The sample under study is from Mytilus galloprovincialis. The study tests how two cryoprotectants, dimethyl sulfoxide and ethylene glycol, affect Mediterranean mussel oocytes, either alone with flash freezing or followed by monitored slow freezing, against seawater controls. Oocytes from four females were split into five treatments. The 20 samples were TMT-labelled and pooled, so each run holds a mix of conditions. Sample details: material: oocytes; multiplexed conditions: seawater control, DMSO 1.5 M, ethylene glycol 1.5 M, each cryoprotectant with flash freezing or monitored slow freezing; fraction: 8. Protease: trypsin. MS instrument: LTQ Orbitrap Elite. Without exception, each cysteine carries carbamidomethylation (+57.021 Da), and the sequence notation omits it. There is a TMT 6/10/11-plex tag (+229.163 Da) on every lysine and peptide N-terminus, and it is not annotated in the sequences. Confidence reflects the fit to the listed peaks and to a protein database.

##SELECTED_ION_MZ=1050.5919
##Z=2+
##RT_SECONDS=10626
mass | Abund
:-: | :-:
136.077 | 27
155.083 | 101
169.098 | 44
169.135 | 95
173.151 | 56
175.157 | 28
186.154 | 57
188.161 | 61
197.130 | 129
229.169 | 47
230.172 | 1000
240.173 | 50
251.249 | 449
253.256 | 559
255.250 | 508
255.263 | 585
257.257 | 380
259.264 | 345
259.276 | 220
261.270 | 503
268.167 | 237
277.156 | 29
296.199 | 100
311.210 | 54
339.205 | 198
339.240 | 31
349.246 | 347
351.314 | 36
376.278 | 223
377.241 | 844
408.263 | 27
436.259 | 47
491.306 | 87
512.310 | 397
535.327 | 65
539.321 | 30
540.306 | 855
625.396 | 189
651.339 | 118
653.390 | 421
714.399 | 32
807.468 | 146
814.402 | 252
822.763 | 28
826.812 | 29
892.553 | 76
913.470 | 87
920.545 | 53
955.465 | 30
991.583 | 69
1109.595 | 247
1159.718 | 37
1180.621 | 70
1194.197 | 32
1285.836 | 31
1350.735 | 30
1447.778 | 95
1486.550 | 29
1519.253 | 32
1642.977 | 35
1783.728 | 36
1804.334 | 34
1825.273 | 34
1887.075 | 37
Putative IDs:
#1 FYLPGLAPVVYCDK (secure)
Modified residues: only the fixed ones | Elemental formula: C95[13C]8H156N18[15N]2O24S | Precursor error: +7.7 ppm | Matched intensity: 60% | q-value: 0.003 | From protein: Transmembrane 9 superfamily member (MGAL_10B041230, A0A8B6CSF5) | Location: 22-35 | Measured neutral mass: 2099.169 Da
Peak identities:
136.077 → immonium Y
155.083 → int PG
169.098 → int AP
169.135 → int PV-CO
197.130 → int PV
230.172 → intact tag
268.167 → int LPG
277.156 → int YL
296.199 → int PVV
339.205 → int PGLA
349.246 → a1
376.278 → y1
377.241 → b1
436.259 → int PGLAP
491.306 → y2
512.310 → a2
535.327 → int PGLAPV
540.306 → b2
625.396 → a3
651.339 → y3
653.390 → b3
807.468 → b5
814.402 → y4
892.553 → a6
913.470 → y5
920.545 → b6
991.583 → b7
1109.595 → y7
1180.621 → y8
1350.735 → y10
1447.778 → y11